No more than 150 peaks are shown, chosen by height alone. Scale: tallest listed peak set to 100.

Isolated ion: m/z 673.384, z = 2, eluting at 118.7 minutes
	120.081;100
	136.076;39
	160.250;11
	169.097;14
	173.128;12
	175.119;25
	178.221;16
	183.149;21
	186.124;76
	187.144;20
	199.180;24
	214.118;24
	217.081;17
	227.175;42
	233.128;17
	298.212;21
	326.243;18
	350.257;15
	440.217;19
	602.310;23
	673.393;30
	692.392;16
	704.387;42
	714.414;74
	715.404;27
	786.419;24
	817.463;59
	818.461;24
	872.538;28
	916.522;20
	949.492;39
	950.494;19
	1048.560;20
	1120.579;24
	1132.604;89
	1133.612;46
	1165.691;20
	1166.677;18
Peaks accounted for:
- y1 +R, 175.119
- y5, 602.310
- y7 +AL, 786.419
- y8 +Y, 949.492
- y9 +V, 1048.560
- b2 +LL, 227.175
- b3 +A, 298.212
- a2, 199.180
- Y immonium, 136.076
- y8 M+1, 950.494
Top hit: LLAVYALPSWGR 99%
Share of listed intensity explained: 24% | Bonds covered: 6 of 11 | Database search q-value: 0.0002 | Organism: Homo sapiens | Order not fixed by the main ion series: A6-L7, P8-G11

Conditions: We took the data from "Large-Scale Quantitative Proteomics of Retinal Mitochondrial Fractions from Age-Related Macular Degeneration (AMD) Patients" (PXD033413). The sample was obtained from Homo sapiens. Digestion of the proteins employed trypsin. Instrument used: Orbitrap Fusion Lumos.